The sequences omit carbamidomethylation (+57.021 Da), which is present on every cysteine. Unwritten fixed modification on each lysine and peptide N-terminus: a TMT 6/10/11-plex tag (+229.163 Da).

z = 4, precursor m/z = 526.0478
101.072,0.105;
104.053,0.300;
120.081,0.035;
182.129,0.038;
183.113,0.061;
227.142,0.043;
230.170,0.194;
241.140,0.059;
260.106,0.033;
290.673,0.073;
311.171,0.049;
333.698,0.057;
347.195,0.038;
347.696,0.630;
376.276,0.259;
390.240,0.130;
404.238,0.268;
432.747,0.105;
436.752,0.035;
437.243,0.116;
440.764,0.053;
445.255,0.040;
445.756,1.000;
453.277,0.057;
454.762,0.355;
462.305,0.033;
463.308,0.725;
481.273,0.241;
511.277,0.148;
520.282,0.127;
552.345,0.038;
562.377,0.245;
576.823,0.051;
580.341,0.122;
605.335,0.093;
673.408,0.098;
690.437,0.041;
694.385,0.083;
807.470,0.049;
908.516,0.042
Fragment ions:
376.276	y1
463.308	y2
562.377	y3
690.437	y4
481.273	b3
241.140	b3++
580.341	b4
290.673	b4++
694.385	b5
347.696	b5++
807.470	b6
404.238	b6++
908.516	b7
454.762	b7++
520.282	b8++
576.823	b9++
605.335	b10++
673.408	y4-NH3
445.756	b7-H2O++
511.277	b8-H2O++
453.277	a3
552.345	a4
260.106	MQ internal
101.072	imm Q
104.053	imm M
230.170	tag ion
ID: GGHVNLTMLGAMQVSK
Match confidence: 0.99
Alternative assignments: none
Mods: only the fixed ones
Monoisotopic mass: 2100.1589 Da
Mass error: +1.5 ppm
Explained intensity: 87%
Cleavages seen: 12 of 15
Residues whose order the peaks leave open: G1-H3, A11-M12

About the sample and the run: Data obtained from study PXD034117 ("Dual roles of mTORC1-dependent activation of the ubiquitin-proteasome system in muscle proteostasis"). The sample was prepared from Mus musculus. The protease used was trypsin. Acquired on Q Exactive HF.